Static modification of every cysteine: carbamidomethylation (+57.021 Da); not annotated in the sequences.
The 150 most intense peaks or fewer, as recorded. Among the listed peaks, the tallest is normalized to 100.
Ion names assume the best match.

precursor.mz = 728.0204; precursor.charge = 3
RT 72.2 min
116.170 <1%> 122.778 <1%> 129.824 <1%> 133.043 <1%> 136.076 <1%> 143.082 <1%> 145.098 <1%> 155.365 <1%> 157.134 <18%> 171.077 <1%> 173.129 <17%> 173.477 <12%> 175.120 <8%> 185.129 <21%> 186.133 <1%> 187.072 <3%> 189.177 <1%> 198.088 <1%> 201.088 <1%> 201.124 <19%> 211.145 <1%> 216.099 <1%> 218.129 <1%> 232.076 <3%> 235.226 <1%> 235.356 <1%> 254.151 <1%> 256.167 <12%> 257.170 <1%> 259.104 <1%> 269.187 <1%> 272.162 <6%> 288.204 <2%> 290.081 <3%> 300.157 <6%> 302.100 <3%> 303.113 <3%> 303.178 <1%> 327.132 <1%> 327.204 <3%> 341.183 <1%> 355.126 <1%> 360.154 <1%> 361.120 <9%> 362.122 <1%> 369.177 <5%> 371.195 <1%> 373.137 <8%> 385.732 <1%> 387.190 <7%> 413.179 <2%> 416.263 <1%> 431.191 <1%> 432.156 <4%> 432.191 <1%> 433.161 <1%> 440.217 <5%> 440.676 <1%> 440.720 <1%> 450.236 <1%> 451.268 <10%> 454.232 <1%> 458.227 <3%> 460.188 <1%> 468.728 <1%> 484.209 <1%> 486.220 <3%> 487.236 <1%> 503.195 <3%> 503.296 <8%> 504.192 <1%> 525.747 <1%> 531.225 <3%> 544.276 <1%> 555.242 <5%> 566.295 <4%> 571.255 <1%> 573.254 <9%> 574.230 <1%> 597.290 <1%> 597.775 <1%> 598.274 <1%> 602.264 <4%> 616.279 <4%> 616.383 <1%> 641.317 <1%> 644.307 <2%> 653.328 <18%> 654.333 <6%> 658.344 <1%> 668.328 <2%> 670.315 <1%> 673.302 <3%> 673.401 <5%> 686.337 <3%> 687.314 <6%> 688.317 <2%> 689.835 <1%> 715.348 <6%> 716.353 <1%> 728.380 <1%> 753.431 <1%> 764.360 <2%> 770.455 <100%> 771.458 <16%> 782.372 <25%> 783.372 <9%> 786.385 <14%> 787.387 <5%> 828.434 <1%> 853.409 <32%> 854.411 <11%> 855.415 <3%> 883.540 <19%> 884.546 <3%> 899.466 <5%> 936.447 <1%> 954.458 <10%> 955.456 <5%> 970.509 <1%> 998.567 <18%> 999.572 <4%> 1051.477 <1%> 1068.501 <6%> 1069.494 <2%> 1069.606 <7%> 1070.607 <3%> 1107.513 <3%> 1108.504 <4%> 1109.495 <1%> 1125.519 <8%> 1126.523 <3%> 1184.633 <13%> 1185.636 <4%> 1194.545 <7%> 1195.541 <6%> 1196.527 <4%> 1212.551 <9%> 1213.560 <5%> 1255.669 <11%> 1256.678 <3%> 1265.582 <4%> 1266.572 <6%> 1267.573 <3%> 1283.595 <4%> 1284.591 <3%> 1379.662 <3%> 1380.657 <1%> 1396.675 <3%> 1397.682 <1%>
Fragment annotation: 133.043 (immonium C(cam)) | 136.076 (immonium Y) | 143.082 (int AA) | 157.134 (a2) | 175.120 (y1) | 185.129 (b2) | 186.133 (b2 M+1) | 198.088 (int NT-H2O) | 201.088 (int EA) | 216.099 (int NT) | 232.076 (int AC) | 256.167 (b3) | 257.170 (b3 M+1) | 259.104 (int SGN) | 288.204 (y2) | 290.081 (int CE) | 300.157 (int EAV) | 303.113 (int AAC) | 327.204 (b4) | 360.154 (int SGNT) | 361.120 (int ACE) | 362.122 (int ACE M+1) | 432.156 (int AACE) | 433.161 (int AACE M+1) | 451.268 (y3) | 460.188 (int CEAV) | 468.728 (y8-H2O^2) | 487.236 (b5) | 525.747 (y9-H2O^2) | 566.295 (y4) | 597.775 (y11-H2O^2) | 598.274 (b6-H2O) | 616.279 (b6) | 653.328 (y5) | 654.333 (y5 M+1) | 687.314 (b7) | 688.317 (b7 M+1) | 689.835 (y13-H2O^2) | 764.360 (y6-H2O) | 782.372 (y6) | 783.372 (y6 M+1) | 786.385 (b8) | 787.387 (b8 M+1) | 853.409 (y7) | 854.411 (y7 M+1) | 855.415 (y7 M+2) | 899.466 (b9) | 936.447 (y8-H2O) | 954.458 (y8) | 955.456 (y8 M+1) | 970.509 (b10) | 1051.477 (y9-NH3) | 1068.501 (y9) | 1107.513 (y10-H2O) | 1108.504 (y10-NH3) | 1125.519 (y10) | 1126.523 (y10 M+1) | 1194.545 (y11-H2O) | 1195.541 (y11-H2O M+1) | 1212.551 (y11) | 1213.560 (y11 M+1) | 1265.582 (y12-H2O) | 1266.572 (y12-NH3) | 1267.573 (y12-NH3 M+1) | 1283.595 (y12) | 1284.591 (y12 M+1) | 1379.662 (y13-NH3) | 1380.657 (y13-NH3 M+1) | 1396.675 (y13) | 1397.682 (y13 M+1)
Potential peptides:
  ALAACEAVLASGNTAESDYLR - almost certain, 99%
Modifications: only the fixed ones | Chemical formula: C91H148N26O34S | Cleavages seen: 19 of 20 | Organism: Nitratidesulfovibrio vulgaris | Observed mass: 2181.039 Da | Order not shown by the fragments: A1-L2
Probable co-eluting peptide: SLADADLPGLSIQR, charge 2, m/z 728.39; its peaks: 201.124 (b2) | 272.162 (b3) | 303.178 (y2) | 387.190 (b4) | 416.263 (y3) | 458.227 (b5) | 503.296 (y4) | 573.254 (b6) | 616.383 (y5) | 673.401 (y6) | 686.337 (b7) | 770.455 (y7) | 883.540 (y8) | 998.567 (y9) | 1069.606 (y10) | 1184.633 (y11) | 1255.669 (y12)

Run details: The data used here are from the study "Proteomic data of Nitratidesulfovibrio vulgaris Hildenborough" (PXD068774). This sample is of Nitratidesulfovibrio vulgaris str. Hildenborough origin. Cell pellets freeze-thaw lysed, deoxycholate, DTT/IAA, in-solution trypsin digestion, BSA spike, C18 ziptip desalting; nanoLC C18 120-min gradient, Orbitrap Fusion positive mode, CID MS2 in ion trap, label-free. The sample: strain: Hildenborough DSM 644; material: whole cell pellet; treatment: no sulfamethoxazole; dose: 0 µM; medium: hydrogen, acetate, sulfate; time: day 31, late stationary phase; extract: tryptic digest of crude extract. Digested with trypsin. Setup: Orbitrap Fusion, HCD.